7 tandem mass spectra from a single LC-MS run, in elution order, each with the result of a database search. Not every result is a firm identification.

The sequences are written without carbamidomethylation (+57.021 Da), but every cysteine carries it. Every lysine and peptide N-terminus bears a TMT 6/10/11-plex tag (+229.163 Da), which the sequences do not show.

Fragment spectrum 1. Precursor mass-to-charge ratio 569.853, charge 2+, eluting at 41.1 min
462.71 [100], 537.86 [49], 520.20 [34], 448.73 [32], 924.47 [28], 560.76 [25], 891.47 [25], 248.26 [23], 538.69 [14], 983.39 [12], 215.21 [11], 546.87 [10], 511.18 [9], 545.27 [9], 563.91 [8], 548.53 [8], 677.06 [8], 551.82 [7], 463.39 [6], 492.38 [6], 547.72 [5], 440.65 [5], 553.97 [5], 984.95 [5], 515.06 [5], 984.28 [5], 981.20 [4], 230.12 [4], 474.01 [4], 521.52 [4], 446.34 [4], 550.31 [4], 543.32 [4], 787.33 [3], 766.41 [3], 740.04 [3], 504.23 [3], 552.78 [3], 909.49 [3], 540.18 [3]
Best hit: unidentified
Neutral mass: 1137.691 Da

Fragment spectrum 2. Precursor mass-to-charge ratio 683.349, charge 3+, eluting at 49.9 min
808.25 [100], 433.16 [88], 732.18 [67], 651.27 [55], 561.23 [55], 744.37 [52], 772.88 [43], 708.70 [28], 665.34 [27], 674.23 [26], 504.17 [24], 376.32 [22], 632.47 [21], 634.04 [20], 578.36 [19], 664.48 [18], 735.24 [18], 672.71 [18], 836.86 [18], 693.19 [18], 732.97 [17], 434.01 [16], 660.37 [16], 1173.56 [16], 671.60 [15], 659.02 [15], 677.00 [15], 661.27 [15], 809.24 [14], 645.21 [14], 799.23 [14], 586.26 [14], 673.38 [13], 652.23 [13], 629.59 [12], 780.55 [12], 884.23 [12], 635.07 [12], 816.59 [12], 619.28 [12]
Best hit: GGETSAPTGGEGGEAGAGK, probability 0.90
PTMs: only the fixed ones
Neutral mass: 2047.025 Da
Fragment matches: 376.32 (y1), 433.16 (y2), 434.01 (y2 M+1), 504.17 (y3), 561.23 (y4), 578.36 (b11-H2O^2+), 632.47 (y5), 659.02 (y13^2+), 708.70 (b14^2+), 732.18 (b6), 735.24 (b15-H2O^2+), 744.37 (b15^2+), 772.88 (b16^2+), 799.23 (b17-H2O^2+), 808.25 (b17^2+), 836.86 (b18^2+), 1173.56 (b11)

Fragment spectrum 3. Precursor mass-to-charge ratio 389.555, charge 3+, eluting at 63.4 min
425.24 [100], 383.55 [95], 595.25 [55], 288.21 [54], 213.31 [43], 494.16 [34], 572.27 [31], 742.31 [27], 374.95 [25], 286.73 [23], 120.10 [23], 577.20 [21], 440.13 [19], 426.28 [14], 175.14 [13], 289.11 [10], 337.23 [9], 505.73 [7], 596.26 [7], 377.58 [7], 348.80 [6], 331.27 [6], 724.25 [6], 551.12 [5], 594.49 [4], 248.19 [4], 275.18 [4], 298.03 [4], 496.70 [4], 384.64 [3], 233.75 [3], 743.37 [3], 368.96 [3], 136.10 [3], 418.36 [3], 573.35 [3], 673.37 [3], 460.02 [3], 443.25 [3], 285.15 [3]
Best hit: no reliable match
Neutral mass: 1165.643 Da

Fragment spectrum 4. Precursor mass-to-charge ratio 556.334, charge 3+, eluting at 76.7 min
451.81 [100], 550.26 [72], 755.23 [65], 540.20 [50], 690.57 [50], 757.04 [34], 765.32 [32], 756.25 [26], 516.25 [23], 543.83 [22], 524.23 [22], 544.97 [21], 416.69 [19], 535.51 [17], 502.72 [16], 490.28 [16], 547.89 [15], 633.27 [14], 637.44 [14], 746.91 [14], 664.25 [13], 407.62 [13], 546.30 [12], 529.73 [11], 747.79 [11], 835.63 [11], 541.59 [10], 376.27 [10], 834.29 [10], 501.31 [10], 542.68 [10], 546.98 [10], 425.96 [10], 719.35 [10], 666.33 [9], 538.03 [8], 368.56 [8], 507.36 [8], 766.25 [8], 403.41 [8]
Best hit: KLSDVTYNLR, probability 0.60; else none of these, probability 0.40
Neutral mass: 1665.980 Da
Fragment matches: 451.81 (b4^2+), 501.31 (b5^2+), 550.26 (precursor-H2O^3+), 666.33 (y5), 690.57 (b8^2+), 746.91 (b9^2+), 765.32 (y6), 766.25 (y6 M+1)

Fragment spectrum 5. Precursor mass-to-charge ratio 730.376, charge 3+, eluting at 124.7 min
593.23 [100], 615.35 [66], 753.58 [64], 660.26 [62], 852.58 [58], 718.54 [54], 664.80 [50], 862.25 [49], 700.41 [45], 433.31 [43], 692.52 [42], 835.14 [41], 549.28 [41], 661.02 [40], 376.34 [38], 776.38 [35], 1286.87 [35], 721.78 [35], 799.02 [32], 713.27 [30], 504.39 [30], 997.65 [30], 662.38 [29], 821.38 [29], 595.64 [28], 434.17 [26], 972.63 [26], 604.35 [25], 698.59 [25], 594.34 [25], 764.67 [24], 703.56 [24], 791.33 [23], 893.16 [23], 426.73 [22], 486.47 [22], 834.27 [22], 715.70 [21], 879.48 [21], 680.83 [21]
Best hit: LMVSSDQFSICVCGK, probability 0.95
PTMs: only the fixed ones
Neutral mass: 2188.106 Da
Fragment matches: 376.34 (y1), 426.73 (y5^2+), 433.31 (y2), 593.23 (y3), 594.34 (y3 M+1), 660.26 (b4 or b10-H2O^2+), 664.80 (y9^2+), 692.52 (y4), 721.78 (y10^2+), 799.02 (b12^2+), 852.58 (y5), 862.25 (b6)

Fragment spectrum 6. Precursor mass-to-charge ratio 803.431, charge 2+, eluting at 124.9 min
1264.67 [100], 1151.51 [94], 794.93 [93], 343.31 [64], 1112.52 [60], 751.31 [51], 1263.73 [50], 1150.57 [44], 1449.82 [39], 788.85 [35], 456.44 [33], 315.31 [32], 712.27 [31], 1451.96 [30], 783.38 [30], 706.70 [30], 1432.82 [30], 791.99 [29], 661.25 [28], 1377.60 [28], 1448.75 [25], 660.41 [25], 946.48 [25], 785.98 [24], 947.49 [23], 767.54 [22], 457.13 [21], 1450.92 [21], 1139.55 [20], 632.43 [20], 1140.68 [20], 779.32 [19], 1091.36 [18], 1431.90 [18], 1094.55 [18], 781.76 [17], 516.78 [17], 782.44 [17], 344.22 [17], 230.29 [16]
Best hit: LIGFFSSASYER, probability 0.65; else none of these, probability 0.35
Neutral mass: 1604.847 Da
Fragment matches: 315.31 (a1), 343.31 (b1), 456.44 (b2), 632.43 (a4 or y11^2+), 660.41 (b4), 712.27 (y6), 782.44 (y7-NH3), 946.48 (y8), 1139.55 (b9), 1150.57 (y10), 1263.73 (y11), 1431.90 (b11)

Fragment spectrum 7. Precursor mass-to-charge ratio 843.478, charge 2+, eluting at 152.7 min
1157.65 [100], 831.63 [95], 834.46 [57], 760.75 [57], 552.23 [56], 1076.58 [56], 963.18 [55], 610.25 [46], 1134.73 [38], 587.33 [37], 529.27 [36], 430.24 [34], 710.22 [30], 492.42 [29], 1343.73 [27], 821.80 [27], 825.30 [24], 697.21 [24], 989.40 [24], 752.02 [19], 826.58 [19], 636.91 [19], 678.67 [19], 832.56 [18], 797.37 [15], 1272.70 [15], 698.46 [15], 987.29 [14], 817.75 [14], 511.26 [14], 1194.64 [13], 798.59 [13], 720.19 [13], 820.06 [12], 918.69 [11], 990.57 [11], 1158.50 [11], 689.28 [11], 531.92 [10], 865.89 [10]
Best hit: LSVPVFFDTLYR, probability 0.50; else none of these, probability 0.50
Neutral mass: 1684.941 Da
Fragment matches: 430.24 (b2), 511.26 (b3-H2O), 529.27 (b3), 552.23 (y4), 797.37 (y6-NH3), 834.46 (precursor-H2O^2+), 1134.73 (b8), 1157.65 (y9), 1158.50 (y9 M+1), 1343.73 (y11)

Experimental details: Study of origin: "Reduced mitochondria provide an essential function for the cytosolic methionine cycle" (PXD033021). The sample was obtained from Paratrimastix pyriformis. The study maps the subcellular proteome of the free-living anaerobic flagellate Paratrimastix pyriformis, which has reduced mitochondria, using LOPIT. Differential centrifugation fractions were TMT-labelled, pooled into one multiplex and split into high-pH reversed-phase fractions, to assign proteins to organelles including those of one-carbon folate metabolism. The protease used was trypsin. Fragmentation was carried out by CID, with Orbitrap Fusion as the instrument. Fragments were measured at unit resolution, so match them within 0.5 m/z.